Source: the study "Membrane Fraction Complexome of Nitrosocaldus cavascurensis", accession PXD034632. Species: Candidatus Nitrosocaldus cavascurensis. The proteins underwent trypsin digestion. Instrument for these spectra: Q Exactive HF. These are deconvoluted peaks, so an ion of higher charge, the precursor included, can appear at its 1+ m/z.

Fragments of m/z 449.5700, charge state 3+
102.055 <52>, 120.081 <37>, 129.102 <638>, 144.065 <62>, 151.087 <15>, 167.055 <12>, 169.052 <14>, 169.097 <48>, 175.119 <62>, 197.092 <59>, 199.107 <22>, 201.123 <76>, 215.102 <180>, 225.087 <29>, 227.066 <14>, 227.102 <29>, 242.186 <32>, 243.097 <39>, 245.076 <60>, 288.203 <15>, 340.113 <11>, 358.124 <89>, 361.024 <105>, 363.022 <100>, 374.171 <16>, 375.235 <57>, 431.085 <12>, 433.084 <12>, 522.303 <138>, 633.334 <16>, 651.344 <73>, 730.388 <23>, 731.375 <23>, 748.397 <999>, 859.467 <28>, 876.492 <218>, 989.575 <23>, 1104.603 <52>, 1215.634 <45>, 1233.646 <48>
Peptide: (ac)-AEDIKPEFSIR (85%)
Elemental formula: C60H95N15O20
Theoretical neutral mass: 1345.6878 Da
Mass error: +0.3 ppm
Organism: Candidatus Nitrosocaldus
Marked peaks: 102.055 -> imm E, 120.081 -> imm F, 175.119 -> y1, 199.107 -> internal PE-CO, 201.123 -> internal SI, 215.102 -> a2, 225.087 -> b2-H2O, 227.066 -> internal ED-H2O, 227.102 -> internal PE, 242.186 -> internal IK, 243.097 -> b2, 245.076 -> internal ED, 288.203 -> y2, 340.113 -> b3-H2O, 358.124 -> b3, 374.171 -> internal PEF, 375.235 -> y3, 522.303 -> y4, 633.334 -> y5-H2O, 651.344 -> y5, 730.388 -> y6-H2O, 731.375 -> y6-NH3, 748.397 -> y6, 859.467 -> y7-NH3, 876.492 -> y7, 989.575 -> y8, 1104.603 -> y9, 1215.634 -> y10-H2O, 1233.646 -> y10